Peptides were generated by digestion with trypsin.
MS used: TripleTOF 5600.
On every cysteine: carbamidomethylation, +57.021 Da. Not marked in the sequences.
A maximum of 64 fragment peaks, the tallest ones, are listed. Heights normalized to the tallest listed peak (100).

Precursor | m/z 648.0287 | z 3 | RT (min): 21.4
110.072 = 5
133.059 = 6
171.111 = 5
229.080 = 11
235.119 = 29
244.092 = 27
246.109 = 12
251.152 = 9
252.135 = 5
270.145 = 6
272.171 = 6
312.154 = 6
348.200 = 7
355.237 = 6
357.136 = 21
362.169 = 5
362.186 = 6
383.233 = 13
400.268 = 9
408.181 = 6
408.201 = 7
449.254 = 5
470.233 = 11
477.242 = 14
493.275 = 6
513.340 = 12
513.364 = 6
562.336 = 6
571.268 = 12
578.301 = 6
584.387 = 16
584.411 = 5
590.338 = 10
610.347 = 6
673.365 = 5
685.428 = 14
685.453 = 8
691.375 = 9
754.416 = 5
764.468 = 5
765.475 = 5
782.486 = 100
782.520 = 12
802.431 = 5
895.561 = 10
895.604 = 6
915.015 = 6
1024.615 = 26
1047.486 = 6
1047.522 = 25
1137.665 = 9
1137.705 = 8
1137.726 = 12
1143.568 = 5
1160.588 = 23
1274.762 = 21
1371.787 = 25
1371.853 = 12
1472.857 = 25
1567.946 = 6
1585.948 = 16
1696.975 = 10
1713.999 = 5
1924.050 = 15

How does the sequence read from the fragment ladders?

Precursor: m/z 648.0287; charge: 3+; neutral mass: 1941.064 Da.

y series read C-terminus first; origin at water plus a proton (19.018):
y2 272.171: +253.153 = a gap that could be P + R
y3 400.268: +128.097 = K
y4 513.340: +113.072 = L/I
y5 584.387: +71.047 = A
y6 685.428: +101.041 = T
y7 782.486: +97.058 = P
y8 895.561: +113.075 = L/I
y9 1024.615: +129.054 = E
y10 1137.705: +113.090 = L/I
y11 1274.762: +137.057 = H
y13 1472.857: +198.095 = a gap that could be P + T
y14 1585.948: +113.091 = L/I
y15 1713.999: +128.051 = Q
From: last y ion; to: whole peptide (MH+); difference: 228.07 = a mass that would fit N + N

Take a proton (1.007) as the start and read the b series from the N-terminus:
b2 229.080: +228.073 = a mass that would fit N + N
b3 357.136: +128.056 = Q
b4 470.233: +113.097 = L/I
b5 571.268: +101.035 = T
b(n) 1047.522: +476.254 = a gap (residues unknown)
b(n) 1160.588: +113.066 = L/I

b 571.268 plus y 1274.762 differs from the neutral mass plus two protons by 97.05 = P

Reading, N- to C-terminus: [gap 228.073]QLTPHLELPTALK[gap 253.153] (unresolved stretches are given as masses). Any L could be I.

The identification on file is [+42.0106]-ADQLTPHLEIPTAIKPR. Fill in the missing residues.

228.073 = [+42.0106]-AD (calculated 228.075)
253.153 = PR (calculated 253.154)
Peptide mass: 1941.068 Da (calculated).

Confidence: 0.99
Marked peaks: 272.171 = y2 | 400.268 = y3 | 513.340 = y4 | 584.387 = y5 | 685.428 = y6 | 782.486 = y7 | 895.561 = y8 | 1024.615 = y9 | 1137.705 = y10 | 1274.762 = y11 | 1371.787 = y12 | 1472.857 = y13 | 1585.948 = y14 | 1713.999 = y15 | 915.015 = y16 2+ | 610.347 = y16 3+ | 229.080 = b2 | 357.136 = b3 | 470.233 = b4 | 571.268 = b5 | 1047.522 = b9 | 1160.588 = b10 | 383.233 = y3-NH3 | 764.468 = y7-H2O | 765.475 = y7-NH3 | 1567.946 = y14-H2O | 1696.975 = y15-NH3 | 1143.568 = b10-NH3 | 235.119 = int(PH) | 244.092 = int(DQ) | 251.152 = int(HL) | 252.135 = int(PTA-H2O) | 270.145 = int(PTA) | 348.200 = int(PHL) | 449.254 = int(LTPH) | 477.242 = int(PHLE) | 493.275 = int(HLEI) | 110.072 = immonium H